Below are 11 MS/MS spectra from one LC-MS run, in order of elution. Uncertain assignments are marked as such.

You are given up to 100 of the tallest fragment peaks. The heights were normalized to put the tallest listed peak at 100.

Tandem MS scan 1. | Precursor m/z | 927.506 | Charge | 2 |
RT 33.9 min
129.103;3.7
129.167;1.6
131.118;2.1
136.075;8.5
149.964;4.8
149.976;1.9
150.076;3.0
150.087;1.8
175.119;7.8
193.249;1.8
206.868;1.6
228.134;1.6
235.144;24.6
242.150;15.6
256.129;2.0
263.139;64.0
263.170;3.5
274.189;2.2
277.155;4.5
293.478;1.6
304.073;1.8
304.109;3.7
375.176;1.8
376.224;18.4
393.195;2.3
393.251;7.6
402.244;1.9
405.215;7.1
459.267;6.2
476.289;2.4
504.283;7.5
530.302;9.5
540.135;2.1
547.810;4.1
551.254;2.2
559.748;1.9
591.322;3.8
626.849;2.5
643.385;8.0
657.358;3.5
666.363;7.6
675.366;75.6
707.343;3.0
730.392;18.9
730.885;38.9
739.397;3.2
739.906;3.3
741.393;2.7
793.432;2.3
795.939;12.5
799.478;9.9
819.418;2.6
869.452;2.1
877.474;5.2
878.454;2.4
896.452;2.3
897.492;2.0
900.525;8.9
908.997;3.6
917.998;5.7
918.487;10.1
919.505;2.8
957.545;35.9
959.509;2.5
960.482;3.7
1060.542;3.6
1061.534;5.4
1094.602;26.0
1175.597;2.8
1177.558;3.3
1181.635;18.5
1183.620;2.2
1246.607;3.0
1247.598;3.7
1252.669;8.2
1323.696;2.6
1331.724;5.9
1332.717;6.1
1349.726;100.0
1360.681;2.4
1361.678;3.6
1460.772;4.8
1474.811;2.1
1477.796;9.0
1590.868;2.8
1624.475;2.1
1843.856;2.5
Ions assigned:
ion	m/z
imm(Y)	136.075
y1	175.119
internal-GAV	228.134
a2	235.144
internal-IQ	242.150
internal-PAS	256.129
b2	263.139
y2	274.189
internal-YI	277.155
b3	376.224
y4	402.244
internal-YIQ	405.215
y5	459.267
a4	476.289
b4	504.283
y6	530.302
y12(2+)	547.810
internal-PASHGT	551.254
y13(2+)	591.322
y14(2+)	626.849
y7	643.385
y15-H2O(2+)	666.363
y15(2+)	675.366
y16-H2O(2+)	730.392
y16-NH3(2+)	730.885
y16(2+)	739.397
b7-H2O	741.393
y17(2+)	795.939
y9	799.478
y18(2+)	877.474
b8-H2O	878.454
b8	896.452
y10	900.525
precursor-H2O(2+)	917.998
precursor-NH3(2+)	918.487
y11	957.545
y12	1094.602
y13	1181.635
y14	1252.669
b13	1323.696
y15-H2O	1331.724
y15-NH3	1332.717
y15	1349.726
y16-NH3	1460.772
y16	1477.796
y17	1590.868
Suggested sequence: VYIQPASHGTGVIAGGAVR at M+1 (99%)

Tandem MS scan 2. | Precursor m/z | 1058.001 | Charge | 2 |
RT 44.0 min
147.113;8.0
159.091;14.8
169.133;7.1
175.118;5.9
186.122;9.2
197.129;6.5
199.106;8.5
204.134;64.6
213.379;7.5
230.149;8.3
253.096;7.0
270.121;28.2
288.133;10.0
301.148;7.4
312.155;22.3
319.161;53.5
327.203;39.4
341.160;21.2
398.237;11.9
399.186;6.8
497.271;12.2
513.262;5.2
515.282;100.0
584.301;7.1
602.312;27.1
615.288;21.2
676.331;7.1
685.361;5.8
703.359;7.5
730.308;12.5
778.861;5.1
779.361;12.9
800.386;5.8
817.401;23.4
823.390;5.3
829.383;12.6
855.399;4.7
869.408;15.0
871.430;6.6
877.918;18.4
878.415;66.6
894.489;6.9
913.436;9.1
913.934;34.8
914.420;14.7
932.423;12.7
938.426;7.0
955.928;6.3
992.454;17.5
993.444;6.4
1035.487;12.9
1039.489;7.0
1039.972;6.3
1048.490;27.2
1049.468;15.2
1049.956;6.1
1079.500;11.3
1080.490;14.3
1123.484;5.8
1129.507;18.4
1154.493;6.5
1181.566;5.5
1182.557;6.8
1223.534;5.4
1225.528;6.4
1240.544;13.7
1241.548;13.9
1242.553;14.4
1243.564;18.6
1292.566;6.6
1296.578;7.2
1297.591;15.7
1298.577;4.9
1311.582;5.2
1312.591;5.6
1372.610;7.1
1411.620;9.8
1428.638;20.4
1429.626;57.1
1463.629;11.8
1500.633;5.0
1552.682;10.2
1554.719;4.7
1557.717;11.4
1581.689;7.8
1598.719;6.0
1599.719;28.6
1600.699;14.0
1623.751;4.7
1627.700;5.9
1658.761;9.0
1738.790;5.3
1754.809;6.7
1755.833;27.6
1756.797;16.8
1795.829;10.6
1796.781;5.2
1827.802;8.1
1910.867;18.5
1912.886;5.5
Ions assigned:
ion	m/z
y1	147.113
imm(W)	159.091
internal-PV-CO	169.133
y2-H2O	186.122
internal-PV	197.129
internal-PT	199.106
y2	204.134
internal-TK	230.149
b2-H2O	270.121
b2	288.133
y3-H2O	301.148
internal-PVD	312.155
y3	319.161
internal-PTK	327.203
b3-H2O	341.160
internal-APTK	398.237
internal-SPVD	399.186
y5-H2O	497.271
internal-PTKGE	513.262
y5	515.282
y6-H2O	584.301
y6	602.312
internal-PTKGEY	676.331
b6	685.361
y7	703.359
y14(2+)	778.861
y14(2+) M+1	779.361
y8-NH3	800.386
y8	817.401
y15(2+)	829.383
y16-NH3(2+)	869.408
b8	871.430
y16(2+)	877.918
y16(2+) M+1	878.415
y17(2+)	913.436
y17(2+) M+1	913.934
y9-H2O	914.420
y9	932.423
precursor-NH3(2+)	1048.490
y10	1079.500
b10	1181.566
y11-NH3	1225.528
y11	1242.553
y11 M+1	1243.564
b11	1296.578
b11 M+1	1297.591
y13-NH3	1411.620
y13	1428.638
b14-NH3	1581.689
b14	1598.719
b14 M+1	1599.719
y16	1754.809
Suggested sequence: WTAPTKGEYFDNTSPVDGK at M+2 (99%)

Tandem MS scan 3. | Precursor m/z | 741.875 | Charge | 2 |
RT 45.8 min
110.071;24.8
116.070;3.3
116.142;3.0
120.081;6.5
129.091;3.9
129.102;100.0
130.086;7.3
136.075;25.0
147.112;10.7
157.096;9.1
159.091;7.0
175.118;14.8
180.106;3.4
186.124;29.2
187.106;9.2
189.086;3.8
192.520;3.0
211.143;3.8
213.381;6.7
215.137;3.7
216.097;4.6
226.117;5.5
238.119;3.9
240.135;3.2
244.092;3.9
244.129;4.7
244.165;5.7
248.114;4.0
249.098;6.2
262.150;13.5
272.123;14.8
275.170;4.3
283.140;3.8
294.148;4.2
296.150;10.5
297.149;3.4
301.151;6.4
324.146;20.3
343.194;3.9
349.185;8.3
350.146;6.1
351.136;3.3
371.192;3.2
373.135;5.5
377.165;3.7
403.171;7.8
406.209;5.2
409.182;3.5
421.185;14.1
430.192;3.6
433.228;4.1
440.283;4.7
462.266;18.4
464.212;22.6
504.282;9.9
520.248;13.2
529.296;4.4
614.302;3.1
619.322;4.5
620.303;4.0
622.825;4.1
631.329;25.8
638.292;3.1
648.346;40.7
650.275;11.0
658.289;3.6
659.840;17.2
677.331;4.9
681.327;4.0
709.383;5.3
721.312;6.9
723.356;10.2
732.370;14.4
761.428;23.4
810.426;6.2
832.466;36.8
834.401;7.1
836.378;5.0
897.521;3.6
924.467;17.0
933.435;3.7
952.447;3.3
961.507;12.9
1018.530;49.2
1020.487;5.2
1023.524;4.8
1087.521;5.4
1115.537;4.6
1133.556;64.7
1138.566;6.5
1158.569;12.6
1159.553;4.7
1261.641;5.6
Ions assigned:
ion	m/z
imm(Y)	136.075
imm(W)	159.091
y1	175.118
internal-GK	186.124
internal-KD	244.129
y2	262.150
internal-GKD	301.151
b3	349.185
internal-GEAI	371.192
internal-DGEA	373.135
internal-KDGE	430.192
y4	462.266
b4	464.212
y11(2+)	631.329
y5	648.346
b6	650.275
y12(2+)	659.840
b7	721.312
precursor-H2O(2+)	732.370
y6	761.428
y7	832.466
b8	834.401
y8	961.507
y9	1018.530
y10-H2O	1115.537
y10	1133.556
y11	1261.641
Suggested sequence: YGKDGEAIWSISR at M+1 (99%)

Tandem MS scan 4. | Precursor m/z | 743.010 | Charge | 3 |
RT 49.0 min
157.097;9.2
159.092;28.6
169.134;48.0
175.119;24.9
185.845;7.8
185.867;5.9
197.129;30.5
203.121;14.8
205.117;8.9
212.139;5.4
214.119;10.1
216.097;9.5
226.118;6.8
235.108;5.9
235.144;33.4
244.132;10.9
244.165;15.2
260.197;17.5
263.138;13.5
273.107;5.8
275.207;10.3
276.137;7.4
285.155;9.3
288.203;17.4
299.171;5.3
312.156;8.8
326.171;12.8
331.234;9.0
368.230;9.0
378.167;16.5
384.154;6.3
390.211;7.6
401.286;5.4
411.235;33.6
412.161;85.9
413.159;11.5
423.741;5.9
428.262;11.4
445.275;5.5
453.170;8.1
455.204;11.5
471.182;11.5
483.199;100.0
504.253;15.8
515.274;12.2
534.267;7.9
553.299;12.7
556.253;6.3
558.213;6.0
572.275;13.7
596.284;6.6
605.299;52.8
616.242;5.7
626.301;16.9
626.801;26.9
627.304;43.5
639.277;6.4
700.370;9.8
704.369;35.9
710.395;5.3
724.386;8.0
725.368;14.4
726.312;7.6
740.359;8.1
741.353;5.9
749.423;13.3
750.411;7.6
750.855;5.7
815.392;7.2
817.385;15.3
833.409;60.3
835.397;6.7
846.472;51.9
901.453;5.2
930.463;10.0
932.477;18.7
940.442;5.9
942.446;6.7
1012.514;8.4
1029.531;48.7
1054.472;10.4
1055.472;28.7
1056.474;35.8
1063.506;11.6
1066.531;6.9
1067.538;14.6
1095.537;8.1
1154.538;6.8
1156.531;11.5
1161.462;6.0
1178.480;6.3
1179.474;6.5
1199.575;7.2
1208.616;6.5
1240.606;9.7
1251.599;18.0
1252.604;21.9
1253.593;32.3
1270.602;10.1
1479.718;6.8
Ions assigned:
ion	m/z
y1	175.119
a2	235.144
b2	263.138
internal-PVE	326.171
b3	378.167
internal-PDGN	384.154
y3	390.211
internal-PDGNS	471.182
y4	504.253
y9(2+)	515.274
y5	605.299
b5	639.277
y6	704.369
b6	726.312
y14-H2O(2+)	741.353
y7-H2O	815.392
y7	833.409
y8	932.477
y9-NH3	1012.514
y9	1029.531
b11-H2O	1178.480
b11-NH3	1179.474
y12-NH3	1270.602
Suggested sequence: YVDFNSPDGNSPVEVTNTNR at M+2 (95%)

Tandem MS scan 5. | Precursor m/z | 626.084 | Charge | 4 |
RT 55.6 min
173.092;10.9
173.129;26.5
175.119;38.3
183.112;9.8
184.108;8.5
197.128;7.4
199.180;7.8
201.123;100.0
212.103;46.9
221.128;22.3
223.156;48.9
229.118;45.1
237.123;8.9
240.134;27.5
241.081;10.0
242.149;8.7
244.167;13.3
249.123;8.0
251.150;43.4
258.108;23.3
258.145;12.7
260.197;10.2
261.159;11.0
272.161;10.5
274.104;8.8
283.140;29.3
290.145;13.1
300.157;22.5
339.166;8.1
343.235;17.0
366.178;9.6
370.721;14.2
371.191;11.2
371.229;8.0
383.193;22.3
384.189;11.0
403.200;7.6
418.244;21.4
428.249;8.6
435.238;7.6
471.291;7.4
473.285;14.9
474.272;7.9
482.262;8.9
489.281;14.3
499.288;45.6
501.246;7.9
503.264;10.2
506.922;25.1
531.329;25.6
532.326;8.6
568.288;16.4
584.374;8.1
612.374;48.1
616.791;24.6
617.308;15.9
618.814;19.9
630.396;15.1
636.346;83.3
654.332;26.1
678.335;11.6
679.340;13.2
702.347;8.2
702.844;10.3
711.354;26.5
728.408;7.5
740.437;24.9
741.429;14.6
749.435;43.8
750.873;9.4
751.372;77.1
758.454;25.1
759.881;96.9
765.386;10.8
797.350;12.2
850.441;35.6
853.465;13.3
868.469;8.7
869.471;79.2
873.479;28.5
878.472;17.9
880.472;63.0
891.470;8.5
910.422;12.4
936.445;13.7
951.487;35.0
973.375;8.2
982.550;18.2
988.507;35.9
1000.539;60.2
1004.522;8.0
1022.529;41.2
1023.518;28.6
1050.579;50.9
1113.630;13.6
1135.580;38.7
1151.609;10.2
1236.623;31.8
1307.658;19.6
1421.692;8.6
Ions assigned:
ion	m/z
y1	175.119
b2-NH3	183.112
internal-PNA	283.140
y2	290.145
internal-AN[Deamidated]I	300.157
b7(2+)	370.721
internal-IQE	371.191
internal-PNAT	384.189
y3	418.244
b4	428.249
b8(2+)	435.238
a5	471.291
b5-NH3	482.262
b5	499.288
y13(3+)	506.922
y4	531.329
y9(2+)	568.288
a6	584.374
b6	612.374
y10(2+)	618.814
y5	630.396
y11(2+)	654.332
y12-H2O(2+)	702.347
y12-NH3(2+)	702.844
y12(2+)	711.354
b7	740.437
y6-NH3	741.429
y13-H2O(2+)	750.873
y13-NH3(2+)	751.372
y6	758.454
y13(2+)	759.881
b8	869.471
y7	873.479
y16-NH3(2+)	936.445
b9	982.550
y8	988.507
y9	1135.580
y10	1236.623
y11	1307.658
y12	1421.692
Suggested sequence: KAN[Deamidated]IAIQELPNATFDDQVLKDR at M+1 (90%)

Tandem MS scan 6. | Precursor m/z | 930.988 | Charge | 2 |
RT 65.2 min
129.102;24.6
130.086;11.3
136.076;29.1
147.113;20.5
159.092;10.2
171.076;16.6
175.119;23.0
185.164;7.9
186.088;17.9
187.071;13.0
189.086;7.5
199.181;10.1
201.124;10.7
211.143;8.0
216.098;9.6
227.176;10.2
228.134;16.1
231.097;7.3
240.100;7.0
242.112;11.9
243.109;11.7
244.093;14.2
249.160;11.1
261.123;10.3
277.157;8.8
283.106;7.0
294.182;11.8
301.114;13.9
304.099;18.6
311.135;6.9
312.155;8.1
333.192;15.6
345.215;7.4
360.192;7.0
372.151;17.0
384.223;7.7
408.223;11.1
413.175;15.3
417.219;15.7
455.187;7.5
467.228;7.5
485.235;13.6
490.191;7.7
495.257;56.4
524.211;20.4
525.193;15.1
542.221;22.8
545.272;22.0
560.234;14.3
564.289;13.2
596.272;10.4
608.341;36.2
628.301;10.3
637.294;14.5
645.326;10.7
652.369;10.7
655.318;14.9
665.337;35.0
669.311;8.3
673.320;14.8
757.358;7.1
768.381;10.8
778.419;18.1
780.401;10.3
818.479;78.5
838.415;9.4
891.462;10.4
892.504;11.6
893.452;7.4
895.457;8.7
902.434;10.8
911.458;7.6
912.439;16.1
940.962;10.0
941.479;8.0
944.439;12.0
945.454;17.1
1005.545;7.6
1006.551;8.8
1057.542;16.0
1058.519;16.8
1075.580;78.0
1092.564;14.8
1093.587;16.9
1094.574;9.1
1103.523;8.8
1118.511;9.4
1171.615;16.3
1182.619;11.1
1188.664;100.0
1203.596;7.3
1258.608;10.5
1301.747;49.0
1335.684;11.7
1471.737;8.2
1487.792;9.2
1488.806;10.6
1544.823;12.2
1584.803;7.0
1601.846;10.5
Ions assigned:
ion	m/z
y1-H2O	129.102
y1-NH3	130.086
y1	147.113
b2-H2O	171.076
internal-AGG	186.088
internal-GE	187.071
b2	189.086
internal-II-CO	199.181
internal-LS	201.124
internal-PI	211.143
internal-II	227.176
b3-H2O	242.112
internal-AGGG	243.109
internal-GGE	244.093
y2-NH3	277.157
y2	294.182
internal-GGGE	301.114
y3	408.223
b6-H2O	413.175
y4	495.257
b7-H2O	542.221
b7	560.234
y5	608.341
a8	645.326
b8	673.320
b9-H2O	768.381
y7	818.479
b10-H2O	911.458
y9	1075.580
y10	1188.664
y11	1301.747
y14	1544.823
y15	1601.846
Suggested sequence: STAGGGEIIE[Methyl]NPILSNFK (90%)

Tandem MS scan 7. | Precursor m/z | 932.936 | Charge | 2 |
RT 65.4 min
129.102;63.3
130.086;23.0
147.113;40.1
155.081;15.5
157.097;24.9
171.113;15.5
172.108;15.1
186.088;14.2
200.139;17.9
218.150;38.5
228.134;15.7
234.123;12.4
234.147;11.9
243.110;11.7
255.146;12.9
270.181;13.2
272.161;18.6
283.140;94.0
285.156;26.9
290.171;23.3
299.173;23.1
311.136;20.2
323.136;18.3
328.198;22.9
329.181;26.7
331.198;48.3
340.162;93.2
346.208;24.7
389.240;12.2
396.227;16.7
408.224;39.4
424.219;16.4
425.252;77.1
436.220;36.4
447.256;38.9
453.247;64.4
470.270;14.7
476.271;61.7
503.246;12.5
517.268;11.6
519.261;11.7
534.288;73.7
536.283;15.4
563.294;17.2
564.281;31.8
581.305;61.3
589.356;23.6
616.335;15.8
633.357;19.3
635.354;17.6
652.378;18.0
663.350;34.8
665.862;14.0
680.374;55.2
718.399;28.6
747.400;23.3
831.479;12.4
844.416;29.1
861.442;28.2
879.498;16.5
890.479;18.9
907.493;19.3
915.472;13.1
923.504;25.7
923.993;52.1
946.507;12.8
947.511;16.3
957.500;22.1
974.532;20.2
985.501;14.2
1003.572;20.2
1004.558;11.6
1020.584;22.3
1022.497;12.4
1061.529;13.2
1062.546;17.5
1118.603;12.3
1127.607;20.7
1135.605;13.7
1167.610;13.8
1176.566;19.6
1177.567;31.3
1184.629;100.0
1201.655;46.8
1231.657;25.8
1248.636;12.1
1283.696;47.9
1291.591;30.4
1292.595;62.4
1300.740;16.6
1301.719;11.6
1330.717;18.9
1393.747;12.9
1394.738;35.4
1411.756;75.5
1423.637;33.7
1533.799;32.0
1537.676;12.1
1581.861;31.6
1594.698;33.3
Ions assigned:
ion	m/z
a2	129.102
y1-NH3	130.086
y1	147.113
b2	157.097
b3	270.181
b5-H2O	424.219
y8-NH3	915.472
y9	1061.529
y10	1176.566
y10 M+1	1177.567
y11	1291.591
y11 M+1	1292.595
y13	1537.676
y14	1594.698
Suggested sequence: GVLGN[Deamidated]MDDEDIEISVEK at M+1 (60%); or GVLGNMDDEDIEISVEK at M+2 (15%)
Deamidation and a 13C precursor both add about 1 Da.

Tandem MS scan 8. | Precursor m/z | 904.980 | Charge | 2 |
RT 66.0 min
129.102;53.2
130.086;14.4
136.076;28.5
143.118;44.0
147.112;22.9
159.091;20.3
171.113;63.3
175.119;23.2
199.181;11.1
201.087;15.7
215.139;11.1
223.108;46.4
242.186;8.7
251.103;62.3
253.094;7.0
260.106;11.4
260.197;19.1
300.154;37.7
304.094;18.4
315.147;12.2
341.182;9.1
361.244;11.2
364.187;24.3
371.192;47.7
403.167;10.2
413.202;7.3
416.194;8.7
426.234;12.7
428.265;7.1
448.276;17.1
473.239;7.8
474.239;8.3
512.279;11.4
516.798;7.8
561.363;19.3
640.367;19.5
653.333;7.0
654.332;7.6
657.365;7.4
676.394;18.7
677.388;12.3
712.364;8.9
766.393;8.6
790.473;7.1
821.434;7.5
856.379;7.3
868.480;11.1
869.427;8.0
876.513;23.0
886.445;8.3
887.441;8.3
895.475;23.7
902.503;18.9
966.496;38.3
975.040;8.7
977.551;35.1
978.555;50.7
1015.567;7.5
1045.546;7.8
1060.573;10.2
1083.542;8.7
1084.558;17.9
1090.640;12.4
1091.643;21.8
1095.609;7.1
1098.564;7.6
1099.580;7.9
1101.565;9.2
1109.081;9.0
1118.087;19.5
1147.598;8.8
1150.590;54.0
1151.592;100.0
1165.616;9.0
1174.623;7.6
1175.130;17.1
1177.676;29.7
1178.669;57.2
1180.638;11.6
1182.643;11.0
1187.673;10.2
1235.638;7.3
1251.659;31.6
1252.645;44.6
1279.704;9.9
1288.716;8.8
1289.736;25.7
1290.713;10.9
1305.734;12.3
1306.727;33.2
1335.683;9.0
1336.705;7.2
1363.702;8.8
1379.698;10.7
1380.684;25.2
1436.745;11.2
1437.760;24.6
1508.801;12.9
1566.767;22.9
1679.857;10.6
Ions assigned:
ion	m/z
y1-H2O	129.102
y1-NH3	130.086
a2	143.118
y1	147.112
b2	171.113
y2-H2O	242.186
y2	260.197
b3	300.154
y3	361.244
b4	371.192
y4	448.276
y5	561.363
y6	676.394
y8	876.513
precursor-NH3(2+)	895.475
y9	977.551
y9 M+1	978.555
y10	1090.640
y10 M+1	1091.643
y11	1177.676
y11 M+1	1178.669
y12-NH3	1288.716
y12	1305.734
y12 M+1	1306.727
y13	1436.745
y13 M+1	1437.760
Suggested sequence: AVEAMQSLTSIDLSTIK at M+2 (75%); or AVEAMQ[Deamidated]SLTSIDLSTIK at M+1 (25%)
Deamidation and a 13C precursor both add about 1 Da.

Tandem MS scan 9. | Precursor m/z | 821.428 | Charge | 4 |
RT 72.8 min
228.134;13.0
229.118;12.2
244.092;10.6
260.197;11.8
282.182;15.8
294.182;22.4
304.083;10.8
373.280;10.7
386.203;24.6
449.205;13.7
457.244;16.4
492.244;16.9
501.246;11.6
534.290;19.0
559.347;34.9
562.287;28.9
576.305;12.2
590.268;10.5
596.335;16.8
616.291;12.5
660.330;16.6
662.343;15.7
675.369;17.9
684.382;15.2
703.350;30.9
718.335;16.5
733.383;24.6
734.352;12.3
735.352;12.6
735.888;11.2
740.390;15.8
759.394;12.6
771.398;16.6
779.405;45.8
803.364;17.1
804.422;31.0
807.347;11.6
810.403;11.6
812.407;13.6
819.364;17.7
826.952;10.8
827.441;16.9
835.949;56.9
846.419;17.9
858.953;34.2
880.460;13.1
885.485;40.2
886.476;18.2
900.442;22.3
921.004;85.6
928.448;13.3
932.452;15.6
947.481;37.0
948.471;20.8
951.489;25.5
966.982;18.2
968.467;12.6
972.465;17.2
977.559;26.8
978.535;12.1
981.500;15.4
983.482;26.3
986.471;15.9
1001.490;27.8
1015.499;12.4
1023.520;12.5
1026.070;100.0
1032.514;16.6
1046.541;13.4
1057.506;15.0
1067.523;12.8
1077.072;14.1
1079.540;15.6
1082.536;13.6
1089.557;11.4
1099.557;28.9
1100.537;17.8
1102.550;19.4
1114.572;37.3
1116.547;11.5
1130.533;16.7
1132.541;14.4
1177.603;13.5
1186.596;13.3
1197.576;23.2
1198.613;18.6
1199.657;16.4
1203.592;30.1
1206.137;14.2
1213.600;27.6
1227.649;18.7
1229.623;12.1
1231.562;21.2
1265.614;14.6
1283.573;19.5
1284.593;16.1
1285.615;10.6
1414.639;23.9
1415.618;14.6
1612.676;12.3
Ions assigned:
ion	m/z
internal-PIA	282.182
y2	294.182
b4	386.203
y3	457.244
b6	596.335
b13(2+)	616.291
y17(3+)	684.382
y5	734.352
y5 M+1	735.352
y11(2+)	735.888
b8	740.390
y12(2+)	779.405
y21(3+)	804.422
y13-H2O(2+)	826.952
y13-NH3(2+)	827.441
y13(2+)	835.949
y14(2+)	885.485
y15(2+)	921.004
b10	928.448
y16(2+)	977.559
b11	1015.499
y17(2+)	1026.070
y8	1089.557
b12	1130.533
y20(2+)	1177.603
y9	1186.596
y21(2+)	1206.137
b13	1231.562
Suggested sequence: AGKEPIGSMGSDTPIAVLSQRPQ[Deamidated]LIYNYFK at M+1 (65%); or AGKEPIGSMGSDTPIAVLSQRPQLIYN[Deamidated]YFK at M+1 (15%)

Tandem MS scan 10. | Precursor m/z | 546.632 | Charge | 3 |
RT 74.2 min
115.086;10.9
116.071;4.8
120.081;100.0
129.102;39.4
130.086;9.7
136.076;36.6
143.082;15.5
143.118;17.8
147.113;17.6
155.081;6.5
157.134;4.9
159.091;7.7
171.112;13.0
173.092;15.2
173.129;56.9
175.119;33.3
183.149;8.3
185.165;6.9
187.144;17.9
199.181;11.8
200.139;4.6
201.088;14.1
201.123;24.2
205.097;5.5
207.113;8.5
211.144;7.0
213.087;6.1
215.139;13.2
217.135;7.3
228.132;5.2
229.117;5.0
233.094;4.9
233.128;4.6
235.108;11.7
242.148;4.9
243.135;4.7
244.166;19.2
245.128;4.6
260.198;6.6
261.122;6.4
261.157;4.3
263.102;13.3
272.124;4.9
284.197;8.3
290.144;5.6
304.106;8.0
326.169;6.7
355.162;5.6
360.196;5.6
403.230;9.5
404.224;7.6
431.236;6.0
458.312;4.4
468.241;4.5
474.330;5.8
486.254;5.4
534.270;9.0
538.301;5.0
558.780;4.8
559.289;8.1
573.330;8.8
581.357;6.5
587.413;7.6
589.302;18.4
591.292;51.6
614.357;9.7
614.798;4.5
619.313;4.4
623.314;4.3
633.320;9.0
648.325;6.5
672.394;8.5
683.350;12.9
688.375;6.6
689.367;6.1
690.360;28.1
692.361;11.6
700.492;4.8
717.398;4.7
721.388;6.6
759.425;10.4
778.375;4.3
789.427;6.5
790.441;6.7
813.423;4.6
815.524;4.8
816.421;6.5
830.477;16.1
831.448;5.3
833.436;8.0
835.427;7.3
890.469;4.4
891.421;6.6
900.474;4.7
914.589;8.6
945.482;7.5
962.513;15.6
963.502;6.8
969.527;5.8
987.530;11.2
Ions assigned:
ion	m/z
y1-H2O	129.102
y1-NH3	130.086
y1	147.113
a2	173.092
y3(2+)	187.144
b2	201.088
y2	260.198
y4	474.330
y5	587.413
y6	700.492
y7	815.524
y8	914.589
Suggested sequence: AESTSVM[Oxidation]VDIITILK at M+2 (90%)

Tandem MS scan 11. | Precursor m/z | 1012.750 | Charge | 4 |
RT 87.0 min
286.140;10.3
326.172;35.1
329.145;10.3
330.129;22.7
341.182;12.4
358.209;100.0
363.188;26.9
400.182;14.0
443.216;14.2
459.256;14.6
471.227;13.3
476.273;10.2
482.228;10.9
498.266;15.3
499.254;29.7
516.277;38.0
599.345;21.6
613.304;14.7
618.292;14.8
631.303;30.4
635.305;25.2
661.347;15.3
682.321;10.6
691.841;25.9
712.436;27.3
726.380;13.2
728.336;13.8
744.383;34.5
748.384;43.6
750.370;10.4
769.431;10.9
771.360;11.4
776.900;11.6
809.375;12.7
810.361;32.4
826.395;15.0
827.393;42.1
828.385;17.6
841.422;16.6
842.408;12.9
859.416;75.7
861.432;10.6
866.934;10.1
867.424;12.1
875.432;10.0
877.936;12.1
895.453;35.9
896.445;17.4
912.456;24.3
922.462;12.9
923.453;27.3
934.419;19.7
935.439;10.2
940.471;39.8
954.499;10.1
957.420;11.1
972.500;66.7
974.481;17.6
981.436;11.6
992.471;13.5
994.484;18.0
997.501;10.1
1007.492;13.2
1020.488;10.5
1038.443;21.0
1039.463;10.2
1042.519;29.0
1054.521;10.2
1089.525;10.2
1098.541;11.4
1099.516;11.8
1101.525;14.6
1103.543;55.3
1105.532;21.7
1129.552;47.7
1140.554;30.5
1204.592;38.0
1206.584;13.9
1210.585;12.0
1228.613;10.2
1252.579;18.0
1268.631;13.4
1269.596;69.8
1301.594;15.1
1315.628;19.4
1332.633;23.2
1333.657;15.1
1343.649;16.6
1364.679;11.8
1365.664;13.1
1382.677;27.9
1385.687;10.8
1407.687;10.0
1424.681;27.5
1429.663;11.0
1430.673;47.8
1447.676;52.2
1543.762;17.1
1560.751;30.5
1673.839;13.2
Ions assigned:
ion	m/z
b3	286.140
internal-VDN	329.145
internal-AEE	330.129
y3-NH3	341.182
y3	358.209
b4	400.182
internal-IAEE	443.216
y4	459.256
b5-NH3	482.228
y5-H2O	498.266
b5	499.254
y5	516.277
y6	631.303
y7-H2O	726.380
y7	744.383
b8-H2O	809.375
b8-NH3	810.361
b8	827.393
y8	859.416
b9-H2O	922.462
b9-NH3	923.453
b9	940.471
y9-H2O	954.499
y9	972.500
b10-NH3	994.484
y19(2+)	1089.525
y10	1103.543
b11	1140.554
y11	1204.592
b12-NH3	1252.579
b12	1269.596
y12-NH3	1315.628
y12	1332.633
b13-H2O	1364.679
b13-NH3	1365.664
b13	1382.677
y13-H2O	1429.663
y13-H2O M+1	1430.673
y13	1447.676
y14	1560.751
y15	1673.839
Suggested sequence: AVDNVNN[Deamidated]VIAEEILGMSVFDQNLLDQTMIDLDGTPNK at M+1 (50%); or AVDNVN[Deamidated]NVIAEEILGMSVFDQNLLDQTMIDLDGTPNK at M+1 (40%)

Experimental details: organism=Maribacter sp. MAR_2009_72. Conditions of this sample: strain: MAR_2009_72 (DSM 29384); material: cells; medium: HaHa_100V with 0.3 g/L casamino acids; treatment: galactose; dose: 2 g/L; time: harvest at OD600 0.25. Digest: trypsin. MS instrument: Q Exactive HF | fragmentation: HCD.